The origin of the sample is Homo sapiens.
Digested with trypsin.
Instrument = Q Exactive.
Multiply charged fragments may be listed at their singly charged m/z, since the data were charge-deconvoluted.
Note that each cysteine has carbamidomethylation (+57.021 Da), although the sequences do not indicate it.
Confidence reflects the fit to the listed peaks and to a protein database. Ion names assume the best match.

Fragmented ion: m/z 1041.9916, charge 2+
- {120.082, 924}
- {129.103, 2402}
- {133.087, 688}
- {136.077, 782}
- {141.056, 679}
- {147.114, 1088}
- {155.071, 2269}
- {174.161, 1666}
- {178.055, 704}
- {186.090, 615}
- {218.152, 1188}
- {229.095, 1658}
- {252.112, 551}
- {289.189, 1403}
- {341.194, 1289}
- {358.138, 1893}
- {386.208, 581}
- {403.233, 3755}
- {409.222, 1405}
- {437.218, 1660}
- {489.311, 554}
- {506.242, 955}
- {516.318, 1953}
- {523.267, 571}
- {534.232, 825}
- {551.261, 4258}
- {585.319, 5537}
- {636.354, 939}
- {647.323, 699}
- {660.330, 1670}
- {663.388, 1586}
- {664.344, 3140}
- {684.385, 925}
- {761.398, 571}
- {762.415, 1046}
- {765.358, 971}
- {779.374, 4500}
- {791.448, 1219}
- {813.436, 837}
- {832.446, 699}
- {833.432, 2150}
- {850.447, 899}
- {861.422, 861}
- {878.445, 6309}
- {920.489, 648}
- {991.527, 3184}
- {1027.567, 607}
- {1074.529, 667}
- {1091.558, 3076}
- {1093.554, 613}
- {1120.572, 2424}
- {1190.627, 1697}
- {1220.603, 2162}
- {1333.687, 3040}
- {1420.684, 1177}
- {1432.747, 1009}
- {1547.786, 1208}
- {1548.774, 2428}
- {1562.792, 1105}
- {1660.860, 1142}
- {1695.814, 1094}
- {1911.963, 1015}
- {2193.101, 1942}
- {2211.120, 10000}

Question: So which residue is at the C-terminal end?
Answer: The residue is lysine (K).

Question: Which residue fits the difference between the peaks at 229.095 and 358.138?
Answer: Measured gap 129.043 versus residue mass 129.043: a match to glutamate (E).

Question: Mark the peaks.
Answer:
mz,ion
147.114,y1
341.194,y3
585.319,y5
684.385,y6
813.436,y7
1027.567,y9
1190.627,y10
1562.792,y14
229.095,b2
358.138,b3
129.103,y1-H2O
636.354,y11-H2O(2+)
120.082,imm(F)
136.077,imm(Y)

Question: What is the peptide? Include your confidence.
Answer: NNEYGDTVYTIEVPFHGK
Confidence in the match: high, 99%
Other contenders: none found

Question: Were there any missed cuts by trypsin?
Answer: Zero.

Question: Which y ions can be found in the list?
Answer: y1, y3, y5, y6, y7, y9, y10 and y14.